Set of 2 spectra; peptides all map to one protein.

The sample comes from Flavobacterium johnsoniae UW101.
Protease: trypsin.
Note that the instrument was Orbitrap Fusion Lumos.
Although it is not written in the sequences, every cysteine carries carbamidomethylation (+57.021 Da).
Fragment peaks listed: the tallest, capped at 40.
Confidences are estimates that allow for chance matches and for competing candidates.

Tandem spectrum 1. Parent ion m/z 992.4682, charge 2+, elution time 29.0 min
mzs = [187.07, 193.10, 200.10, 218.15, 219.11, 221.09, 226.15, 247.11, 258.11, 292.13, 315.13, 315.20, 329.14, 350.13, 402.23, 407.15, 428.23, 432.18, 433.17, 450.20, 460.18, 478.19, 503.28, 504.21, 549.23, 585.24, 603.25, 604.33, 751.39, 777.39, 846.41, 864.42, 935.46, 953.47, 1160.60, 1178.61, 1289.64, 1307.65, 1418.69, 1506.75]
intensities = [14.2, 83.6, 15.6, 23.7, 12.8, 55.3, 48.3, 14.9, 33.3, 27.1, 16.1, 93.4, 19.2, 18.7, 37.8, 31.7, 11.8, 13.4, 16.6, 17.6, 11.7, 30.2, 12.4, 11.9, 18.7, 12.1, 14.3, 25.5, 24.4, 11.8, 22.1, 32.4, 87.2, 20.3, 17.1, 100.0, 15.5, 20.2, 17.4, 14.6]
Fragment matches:
  187.07 AD internal
  193.10 a2+
  200.10 AQ internal
  218.15 y2+
  221.09 b2+
  226.15 PK internal
  258.11 QE internal
  292.13 b3+
  315.20 y3+
  329.14 AQE internal
  350.13 YAD internal
  402.23 y4+
  407.15 b4+
  428.23 PKW[Oxidation] internal
  450.20 a5+
  460.18 b5-H2O+
  478.19 b5+
  503.28 y5+
  549.23 b6+
  604.33 y6+
  751.39 y7+
  777.39 PKW[Oxidation]FTT internal
  935.46 y8-H2O+
  953.47 y8+
  1160.60 y10-H2O+
  1178.61 y10+
  1289.64 y11-H2O+
  1307.65 y11+
  1418.69 y12-NH3+
  1506.75 y13+
Leading candidate: GYADAAQEPKW[Oxidation]FTTSPAK
Chance of being right: 0.90

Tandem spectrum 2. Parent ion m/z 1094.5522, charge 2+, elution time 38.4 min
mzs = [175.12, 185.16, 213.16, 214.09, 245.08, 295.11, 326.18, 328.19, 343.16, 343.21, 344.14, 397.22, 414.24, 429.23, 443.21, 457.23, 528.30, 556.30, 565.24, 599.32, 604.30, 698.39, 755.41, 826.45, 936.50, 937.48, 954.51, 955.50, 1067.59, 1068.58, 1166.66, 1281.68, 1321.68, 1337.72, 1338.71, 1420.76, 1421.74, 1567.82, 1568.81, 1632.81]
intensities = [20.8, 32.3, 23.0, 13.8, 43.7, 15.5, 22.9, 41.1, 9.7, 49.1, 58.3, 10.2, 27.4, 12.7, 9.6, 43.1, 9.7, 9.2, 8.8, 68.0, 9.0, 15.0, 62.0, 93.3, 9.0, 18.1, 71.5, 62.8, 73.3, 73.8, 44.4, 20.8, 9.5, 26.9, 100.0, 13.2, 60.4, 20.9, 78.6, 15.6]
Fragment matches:
  175.12 y1+
  185.16 a2+
  213.16 b2+
  245.08 DE internal
  295.11 FM[Oxidation] internal
  326.18 y3-NH3+
  328.19 b3+
  343.21 y3+
  344.14 VDE internal
  397.22 y4-NH3+
  414.24 y4+
  429.23 a4+
  443.21 VDEV internal
  457.23 b4+
  528.30 a5+
  556.30 b5+
  599.32 y6+
  698.39 y7+
  755.41 y8+
  826.45 y9+
  937.48 y10-NH3+
  954.51 y10+
  1067.59 y11+
  1166.66 y12+
  1281.68 y13+
  1321.68 y14-NH3+
  1338.71 y14+
  1421.74 y15-CH4SO+
  1568.81 y16-CH4SO+
  1632.81 y16+
Leading candidate: LVDEVFM[Oxidation]GN[Deamidated]VIQAGVGQAPAR
Chance of being right: 0.99

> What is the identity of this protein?
acetyl-CoA C-acetyltransferase (Fjoh_4612, A5FB08).

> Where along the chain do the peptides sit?
LVDEVFMGNVIQAGVGQAPAR (48-68), GYADAAQEPKWFTTSPAK (277-294).

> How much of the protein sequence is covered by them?
Of 392 residues, they cover 39 (10%).